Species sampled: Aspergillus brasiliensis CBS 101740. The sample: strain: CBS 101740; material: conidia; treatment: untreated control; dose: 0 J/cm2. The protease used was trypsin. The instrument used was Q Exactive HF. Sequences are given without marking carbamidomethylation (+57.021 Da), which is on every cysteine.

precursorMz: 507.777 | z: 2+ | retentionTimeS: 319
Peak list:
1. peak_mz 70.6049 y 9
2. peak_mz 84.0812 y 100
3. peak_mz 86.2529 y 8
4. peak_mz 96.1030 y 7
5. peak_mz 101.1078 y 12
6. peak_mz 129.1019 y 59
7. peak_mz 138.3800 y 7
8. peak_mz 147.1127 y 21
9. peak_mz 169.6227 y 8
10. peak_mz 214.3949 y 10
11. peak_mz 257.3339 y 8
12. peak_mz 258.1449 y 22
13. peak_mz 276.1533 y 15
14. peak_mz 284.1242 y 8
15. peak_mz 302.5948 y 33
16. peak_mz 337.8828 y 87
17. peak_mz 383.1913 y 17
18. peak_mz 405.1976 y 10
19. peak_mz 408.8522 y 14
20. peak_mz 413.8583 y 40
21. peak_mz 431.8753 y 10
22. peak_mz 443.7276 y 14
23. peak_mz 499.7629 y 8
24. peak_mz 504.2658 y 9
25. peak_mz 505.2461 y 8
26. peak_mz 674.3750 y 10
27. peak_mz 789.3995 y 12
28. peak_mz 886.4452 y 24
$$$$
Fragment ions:
147.1127 y1 +K
276.1533 y2 +E
405.1976 y3 +E
504.2658 y4 +V
674.3750 y6 +AV
789.3995 y7 +D
886.4452 y8 +P
443.7276 y8^2+
129.1019 y1-H2O
258.1449 y2-H2O
101.1078 a1
284.1242 internal PDA
383.1913 internal PDAV
84.0812 imm K-NH3
Candidate peptides:
* KPDAVVEEK (confident)
Modifications: none
Elemental formula: C44H75N11O16
Theoretical neutral mass: 1013.5393 Da
Taxon: Aspergillus brasiliensis
Measured neutral mass: 1013.539 Da